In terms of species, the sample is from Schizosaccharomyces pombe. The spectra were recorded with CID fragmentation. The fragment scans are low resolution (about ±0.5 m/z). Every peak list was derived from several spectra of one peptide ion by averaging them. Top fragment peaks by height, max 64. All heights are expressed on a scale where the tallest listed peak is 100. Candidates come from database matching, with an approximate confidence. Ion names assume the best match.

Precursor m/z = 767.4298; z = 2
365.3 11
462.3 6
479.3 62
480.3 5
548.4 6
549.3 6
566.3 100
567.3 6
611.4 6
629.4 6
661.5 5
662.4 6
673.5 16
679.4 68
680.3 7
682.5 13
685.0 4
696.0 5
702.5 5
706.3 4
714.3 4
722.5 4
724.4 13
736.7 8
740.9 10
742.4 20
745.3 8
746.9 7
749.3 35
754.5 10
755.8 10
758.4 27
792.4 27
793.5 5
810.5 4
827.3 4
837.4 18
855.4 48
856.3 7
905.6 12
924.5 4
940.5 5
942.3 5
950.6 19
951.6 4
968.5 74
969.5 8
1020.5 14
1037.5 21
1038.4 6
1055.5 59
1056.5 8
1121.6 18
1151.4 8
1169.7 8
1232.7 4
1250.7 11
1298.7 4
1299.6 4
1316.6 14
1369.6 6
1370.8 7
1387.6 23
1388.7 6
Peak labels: 365.3 = y3 +FAK, 479.3 = y4 +N, 566.3 = y5 +S, 679.4 = y6 +L, 792.4 = y7 +L, 905.6 = y8 +L, 1020.5 = y9 +D, 1121.6 = y10 +T, 1250.7 = y11 +E, 682.5 = y12++ +L, 629.4 = b6, 742.4 = b7 +L, 855.4 = b8 +L, 968.5 = b9 +L, 1055.5 = b10 +S, 1169.7 = b11 +N, 1316.6 = b12 +F, 1387.6 = b13 +A, 462.3 = y4-NH3, 548.4 = y5-H2O, 549.3 = y5-NH3, 662.4 = y6-NH3, 1232.7 = y11-H2O, 673.5 = y12-H2O++, 611.4 = b6-H2O, 724.4 = b7-H2O, 837.4 = b8-H2O, 950.6 = b9-H2O, 1037.5 = b10-H2O, 1298.7 = b12-H2O, 1299.6 = b12-NH3, 1369.6 = b13-H2O, 1370.8 = b13-NH3, 714.3 = a7, 940.5 = a9, 758.4 = prec-H2O++, 480.3 = y4 isotope, 567.3 = y5 isotope, 680.3 = y6 isotope, 793.5 = y7 isotope, 856.3 = b8 isotope, 951.6 = b9-H2O isotope, 969.5 = b9 isotope, 1038.4 = b10-H2O isotope, 1056.5 = b10 isotope, 1388.7 = b13 isotope
Suggested sequence: GILETDLLLSNFAK
Assignment confidence: secure, 99%
Modified residues: none | Chemical formula: C70H116N16O22 | Intensity explained: 86% | From protein: Succinate dehydrogenase assembly factor 2, mitochondrial (emi5, Q10440) | Location: 60-73